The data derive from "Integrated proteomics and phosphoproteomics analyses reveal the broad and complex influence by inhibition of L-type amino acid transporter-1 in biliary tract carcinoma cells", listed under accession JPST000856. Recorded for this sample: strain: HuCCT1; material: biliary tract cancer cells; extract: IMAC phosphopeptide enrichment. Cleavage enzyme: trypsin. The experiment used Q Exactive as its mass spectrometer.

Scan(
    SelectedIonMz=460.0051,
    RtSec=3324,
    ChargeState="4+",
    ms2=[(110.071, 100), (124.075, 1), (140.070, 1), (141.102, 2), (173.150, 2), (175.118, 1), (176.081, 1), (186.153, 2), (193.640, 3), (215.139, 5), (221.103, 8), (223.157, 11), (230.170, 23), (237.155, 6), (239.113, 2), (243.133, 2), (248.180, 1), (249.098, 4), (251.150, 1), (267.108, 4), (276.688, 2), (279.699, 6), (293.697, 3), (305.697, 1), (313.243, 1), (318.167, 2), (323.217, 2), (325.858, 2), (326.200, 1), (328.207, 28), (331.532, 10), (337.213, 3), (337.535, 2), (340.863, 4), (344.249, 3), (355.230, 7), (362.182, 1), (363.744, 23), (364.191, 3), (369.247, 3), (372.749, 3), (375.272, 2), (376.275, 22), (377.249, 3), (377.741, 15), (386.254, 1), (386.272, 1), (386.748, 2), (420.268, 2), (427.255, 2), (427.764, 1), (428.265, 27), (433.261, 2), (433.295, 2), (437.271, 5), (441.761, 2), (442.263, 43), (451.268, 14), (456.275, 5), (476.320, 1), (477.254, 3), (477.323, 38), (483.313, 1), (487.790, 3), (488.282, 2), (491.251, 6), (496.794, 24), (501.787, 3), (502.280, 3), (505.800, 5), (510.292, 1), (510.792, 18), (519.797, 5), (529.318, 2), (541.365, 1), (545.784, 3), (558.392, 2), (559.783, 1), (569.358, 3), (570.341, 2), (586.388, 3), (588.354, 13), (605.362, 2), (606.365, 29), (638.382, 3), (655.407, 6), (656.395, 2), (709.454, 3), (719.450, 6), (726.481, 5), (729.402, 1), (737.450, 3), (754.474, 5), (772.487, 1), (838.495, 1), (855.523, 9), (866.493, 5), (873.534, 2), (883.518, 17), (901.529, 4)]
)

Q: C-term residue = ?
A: That is lysine (K).

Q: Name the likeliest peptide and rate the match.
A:
  (tmt)-RSLS(ph)VEHLETK(tmt) (0.99)

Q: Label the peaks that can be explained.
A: [(110.071, "immonium H"), (442.263, "b6-H3PO4++"), (477.323, "y2"), (606.365, "y3"), (328.207, "b4-H3PO4++"), (230.170, "cleaved tag"), (376.275, "y1"), (510.792, "b7-H3PO4++"), (883.518, "b6-H3PO4"), (377.741, "b5-H3PO4++"), (588.354, "y3-H2O"), (223.157, "internal HL-CO"), (491.251, "b6++"), (719.450, "y4"), (655.407, "b4-H3PO4"), (237.155, "b2++"), (456.275, "b2-NH3"), (215.139, "internal LE-CO"), (754.474, "b5-H3PO4"), (267.108, "internal EH"), (249.098, "internal EH-H2O"), (193.640, "b1++"), (293.697, "b3++"), (569.358, "b3-NH3"), (586.388, "b3"), (558.392, "a3"), (243.133, "internal LE"), (239.113, "internal EH-CO"), (386.272, "b1"), (559.783, "b7++"), (838.495, "y5-H2O"), (251.150, "internal HL")]